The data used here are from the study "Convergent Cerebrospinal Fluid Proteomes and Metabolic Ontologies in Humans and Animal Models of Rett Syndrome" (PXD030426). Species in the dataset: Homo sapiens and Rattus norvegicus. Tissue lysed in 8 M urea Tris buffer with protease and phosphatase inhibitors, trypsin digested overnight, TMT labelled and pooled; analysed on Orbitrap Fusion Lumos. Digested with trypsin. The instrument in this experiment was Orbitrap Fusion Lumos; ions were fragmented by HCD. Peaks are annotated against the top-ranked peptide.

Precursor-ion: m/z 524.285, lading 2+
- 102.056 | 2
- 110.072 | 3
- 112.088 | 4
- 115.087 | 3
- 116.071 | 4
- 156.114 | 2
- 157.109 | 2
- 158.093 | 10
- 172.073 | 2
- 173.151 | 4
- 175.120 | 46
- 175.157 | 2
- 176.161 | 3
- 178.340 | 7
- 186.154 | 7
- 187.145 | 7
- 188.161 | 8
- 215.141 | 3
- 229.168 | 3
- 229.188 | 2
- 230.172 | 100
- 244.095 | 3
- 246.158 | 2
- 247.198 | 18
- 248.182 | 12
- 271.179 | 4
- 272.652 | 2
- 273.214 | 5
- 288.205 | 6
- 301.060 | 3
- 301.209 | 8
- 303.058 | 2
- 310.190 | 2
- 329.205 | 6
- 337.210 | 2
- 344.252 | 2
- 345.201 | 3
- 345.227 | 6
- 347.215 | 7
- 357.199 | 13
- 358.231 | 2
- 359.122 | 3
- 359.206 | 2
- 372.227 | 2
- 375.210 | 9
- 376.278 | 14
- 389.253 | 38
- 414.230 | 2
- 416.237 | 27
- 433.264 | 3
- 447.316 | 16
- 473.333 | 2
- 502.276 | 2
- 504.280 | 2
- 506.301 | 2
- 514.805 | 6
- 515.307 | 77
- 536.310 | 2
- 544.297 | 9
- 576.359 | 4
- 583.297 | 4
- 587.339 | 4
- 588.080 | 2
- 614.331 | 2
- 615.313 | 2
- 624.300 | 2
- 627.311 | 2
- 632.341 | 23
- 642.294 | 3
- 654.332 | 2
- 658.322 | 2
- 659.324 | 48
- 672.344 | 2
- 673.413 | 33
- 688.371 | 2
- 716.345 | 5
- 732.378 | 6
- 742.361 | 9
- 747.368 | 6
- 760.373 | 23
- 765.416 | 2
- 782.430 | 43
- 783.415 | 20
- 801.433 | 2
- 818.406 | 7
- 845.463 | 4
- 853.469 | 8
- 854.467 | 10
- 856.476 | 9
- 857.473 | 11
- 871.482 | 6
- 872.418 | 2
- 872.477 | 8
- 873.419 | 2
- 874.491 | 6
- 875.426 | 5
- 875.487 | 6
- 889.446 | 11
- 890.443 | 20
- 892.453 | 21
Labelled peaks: 175.120 [y1 +R] | 288.205 [y2 +I] | 389.253 [y3 +T] | 504.280 [y4 +D] | 632.341 [y5 +Q] | 747.368 [y6 +D] | 301.209 [b1 +(+229.16)-A] | 416.237 [b2 +D] | 544.297 [b3 +Q] | 659.324 [b4 +D] | 760.373 [b5 +T] | 157.109 [y1-H2O] | 158.093 [y1-NH3] | 271.179 [y2-NH3] | 372.227 [y3-NH3] | 614.331 [y5-H2O] | 615.313 [y5-NH3] | 642.294 [b4-NH3] | 742.361 [b5-H2O] | 273.214 [a1] | 732.378 [a5] | 359.122 [internal-DQD] | 112.088 [immonium R-NH3] | 230.172 [whole tag]
First choice: (+229.16)-ADQDTIR
Certainty: 99%
Modifications: a TMT 6/10/11-plex tag on the N-terminus | Share of listed intensity explained: 41% | Bonds covered: 6 of 6 | From protein: Neuronal pentraxin receptor (NPTXR, O95502) | Protein positions: 146-152 | Measured neutral mass: 1046.555 Da